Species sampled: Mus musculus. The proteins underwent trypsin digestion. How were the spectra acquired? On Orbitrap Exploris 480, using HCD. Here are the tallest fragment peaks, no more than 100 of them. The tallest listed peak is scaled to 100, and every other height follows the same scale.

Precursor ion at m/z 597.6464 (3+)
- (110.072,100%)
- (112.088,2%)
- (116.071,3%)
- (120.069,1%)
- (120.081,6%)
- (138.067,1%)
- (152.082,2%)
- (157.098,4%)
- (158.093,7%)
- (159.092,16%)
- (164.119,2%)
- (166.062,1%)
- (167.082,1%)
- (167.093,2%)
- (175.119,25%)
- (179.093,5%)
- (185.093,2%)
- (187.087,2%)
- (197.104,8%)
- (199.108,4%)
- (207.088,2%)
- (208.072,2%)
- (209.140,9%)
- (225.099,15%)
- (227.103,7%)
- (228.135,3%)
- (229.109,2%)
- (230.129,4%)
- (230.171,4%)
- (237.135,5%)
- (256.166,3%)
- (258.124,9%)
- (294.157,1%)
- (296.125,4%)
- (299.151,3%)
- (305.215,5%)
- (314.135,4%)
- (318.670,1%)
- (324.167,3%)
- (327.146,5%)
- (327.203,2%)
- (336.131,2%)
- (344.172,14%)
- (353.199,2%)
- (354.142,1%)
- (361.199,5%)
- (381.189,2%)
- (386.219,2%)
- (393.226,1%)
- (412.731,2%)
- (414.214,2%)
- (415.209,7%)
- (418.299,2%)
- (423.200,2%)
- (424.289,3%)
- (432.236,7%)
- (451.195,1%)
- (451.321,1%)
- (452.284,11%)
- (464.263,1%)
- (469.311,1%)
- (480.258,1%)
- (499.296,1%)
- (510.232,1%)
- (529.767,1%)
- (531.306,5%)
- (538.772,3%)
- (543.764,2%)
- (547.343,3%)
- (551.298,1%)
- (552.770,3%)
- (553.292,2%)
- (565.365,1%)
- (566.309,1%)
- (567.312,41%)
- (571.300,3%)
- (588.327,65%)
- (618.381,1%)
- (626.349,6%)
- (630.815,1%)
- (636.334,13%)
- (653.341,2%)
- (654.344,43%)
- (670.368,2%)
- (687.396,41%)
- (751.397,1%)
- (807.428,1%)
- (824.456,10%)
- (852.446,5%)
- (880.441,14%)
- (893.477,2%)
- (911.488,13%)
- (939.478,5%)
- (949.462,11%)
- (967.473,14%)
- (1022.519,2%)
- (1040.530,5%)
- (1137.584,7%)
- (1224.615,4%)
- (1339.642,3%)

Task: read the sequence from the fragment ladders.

Precursor m/z 597.6464 at 3+ works out to 1789.917 Da neutral mass.

Start at 19.018 (water plus a proton) and follow the y series from the C-terminus:
y1 175.119: +156.101 = R
y2 361.199: +186.080 = W
y3 432.236: +71.037 = A
y4 531.306: +99.070 = V
y5 588.327: +57.021 = G
y6 687.396: +99.069 = V
y7 824.456: +137.060 = H
y8 911.488: +87.032 = S
y9 1040.530: +129.042 = E
y10 1137.584: +97.054 = P
y11 1224.615: +87.031 = S
y12 1339.642: +115.027 = D
Step from the final y ion to the whole peptide (MH+): 451.28 = F with the terminal +304.21

b fragments, read from the N-terminus, starting with one proton (1.007):
b1 452.284: +451.277 = F with the terminal +304.21
b2 567.312: +115.028 = D
b3 654.344: +87.032 = S
b4 751.397: +97.053 = P
b5 880.441: +129.044 = E
b6 967.473: +87.032 = S

Matched to [+304.2071]-FDSPESHVGVAWR, 1789.907 Da calc.

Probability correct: 99%
Labelled peaks: {"immonium H": 110.072, "immonium R-NH3": 112.088, "immonium F": 120.081, "internal VG": 157.098, "y1-NH3": 158.093, "immonium W": 159.092, "internal SP-H2O": 167.082, "y1": 175.119, "internal SP": 185.093, "internal SH-CO": 197.104, "internal PE-CO": 199.108, "internal SH-H2O": 207.088, "internal HV-CO": 209.140, "internal SH": 225.099, "internal PE": 227.103, "internal GVA": 228.135, "internal AW-CO": 230.129, "internal HV": 237.135, "internal VGV": 256.166, "internal AW": 258.124, "internal HVG": 294.157, "internal SPE-H2O": 296.125, "tag ion": 305.215, "internal SPE": 314.135, "internal SHV": 324.167, "internal VGVA": 327.203, "internal ESH-H2O": 336.131, "y2-NH3": 344.172, "internal ESH": 354.142, "y2": 361.199, "internal SHVG": 381.189, "internal HVGV": 393.226, "y7^2+": 412.731, "internal GVAW": 414.214, "y3-NH3": 415.209, "a1": 424.289, "y3": 432.236, "internal PESH": 451.195, "b1": 452.284, "y4": 531.306, "b7-H2O^2+": 543.764, "b7^2+": 552.770, "b2": 567.312, "y5-NH3": 571.300, "y5": 588.327, "a3": 626.349, "b9^2+": 630.815, "b3-H2O": 636.334, "b3": 654.344, "y6-NH3": 670.368, "y6": 687.396, "b4": 751.397, "y7-NH3": 807.428, "y7": 824.456, "a5": 852.446, "b5": 880.441, "y8-H2O": 893.477, "y8": 911.488, "a6": 939.478, "b6-H2O": 949.462, "b6": 967.473, "y9-H2O": 1022.519, "y9": 1040.530, "y10": 1137.584, "y11": 1224.615, "y12": 1339.642}